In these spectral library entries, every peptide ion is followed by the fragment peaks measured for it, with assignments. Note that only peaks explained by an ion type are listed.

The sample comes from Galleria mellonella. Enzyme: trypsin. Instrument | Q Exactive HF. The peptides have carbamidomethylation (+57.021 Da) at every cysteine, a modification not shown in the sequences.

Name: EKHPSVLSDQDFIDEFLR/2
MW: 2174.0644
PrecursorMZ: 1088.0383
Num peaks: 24
235.120 18 internal-HP
240.135 24 b2-H2O
258.145 7 b2
284.161 7 internal-PSV
377.193 34 b3-H2O
395.204 24 b3
435.271 6 y3
564.316 27 y4
679.349 7 y5
773.426 5 b7-H2O
890.948 9 y15 2+
939.497 19 y7
950.468 16 y16-H2O 2+
959.476 17 y16 2+
1054.514 6 y8
1079.047 21 p-H2O 2+
1165.560 5 y9-NH3
1182.586 20 y9
1297.613 9 y10
1384.642 23 y11
1497.729 26 y12
1683.825 13 y14
1762.876 6 y15-H2O
1780.882 100 y15
Chance of being right: 0.99

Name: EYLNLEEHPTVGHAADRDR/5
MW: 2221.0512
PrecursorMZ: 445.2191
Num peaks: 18
265.119 15 a2
352.178 9 y6 2+
378.140 8 internal-EEH-H2O
387.163 6 internal-DRD
396.151 6 internal-EEH
398.872 19 y11 3+
420.708 5 y7 2+
449.219 19 y8 2+
487.573 6 y13 3+
498.753 13 y9 2+
530.588 8 y14 3+
540.272 6 y10-H2O 2+
549.277 17 y10 2+
568.280 7 y15 3+
588.797 16 y11-H2O 2+
597.804 100 y11 2+
666.331 12 y12 2+
795.374 6 y14 2+
Chance of being right: 0.99

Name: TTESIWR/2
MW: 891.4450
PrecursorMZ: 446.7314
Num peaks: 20
203.103 20 b2
213.087 4 internal-TE-H2O
217.082 4 internal-ES
231.098 6 internal-TE
300.119 2 internal-TES-H2O
312.156 2 internal-ESI-H2O
314.135 4 b3-H2O
318.130 2 internal-TES
330.166 2 internal-ESI
344.173 19 y2-NH3
361.199 17 y2
387.203 2 y6-H2O 2+
474.284 10 y3
543.300 2 y4-H2O
544.285 2 y4-NH3
561.316 61 y4
672.349 17 y5-H2O
690.361 100 y5
773.398 3 y6-H2O
791.406 18 y6
Chance of being right: 0.99

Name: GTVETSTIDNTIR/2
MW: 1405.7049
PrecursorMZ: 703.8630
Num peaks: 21
201.123 17 internal-TV
215.139 6 internal-TI
229.119 21 internal-VE
240.135 55 b3-H2O
288.204 7 y2
312.155 6 internal-TVE-H2O
330.167 9 internal-TVE
359.193 6 a4
369.176 7 b4-H2O
387.190 8 b4
389.250 6 y3
470.223 9 b5-H2O
503.296 50 y4
618.321 51 y5
731.405 43 y6
832.454 54 y7
919.485 85 y8
1020.534 100 y9
1131.566 17 y10-H2O
1149.571 58 y10
1248.649 6 y11
Chance of being right: 0.99

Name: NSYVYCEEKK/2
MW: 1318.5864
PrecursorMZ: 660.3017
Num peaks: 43
202.083 30 b2
223.108 17 internal-SY-CO
233.092 4 internal-SY-H2O
235.145 19 internal-YV-CO
240.135 12 internal-EK-H2O
251.104 12 internal-SY
257.197 4 y2-H2O
258.145 3 internal-EK
263.139 9 internal-YV
275.208 17 y2
290.081 9 internal-CE
324.102 12 internal-YC
332.161 3 internal-SYV-H2O
337.152 6 a3
347.136 25 b3-H2O
348.117 11 b3-NH3
350.173 3 internal-SYV
365.147 56 b3
386.240 9 y3-H2O
404.250 12 y3
419.123 15 internal-CEE
423.170 4 internal-VYC
428.698 7 y6 2+
447.188 3 b4-NH3
453.146 10 internal-YCE
464.215 6 b4
478.232 5 y7 2+
515.286 5 y4-H2O
533.295 11 y4
547.219 5 internal-CEEK
559.769 6 y8 2+
582.188 14 internal-YCEE
603.277 5 y9 2+
603.782 5 y9 2+ 13C
651.791 4 p-NH3 2+
675.314 4 y5-H2O
693.325 36 y5
838.376 4 y6-H2O
856.388 100 y6
937.439 3 y7-H2O
955.458 66 y7
1118.519 34 y8
1205.559 4 y9
Chance of being right: 0.99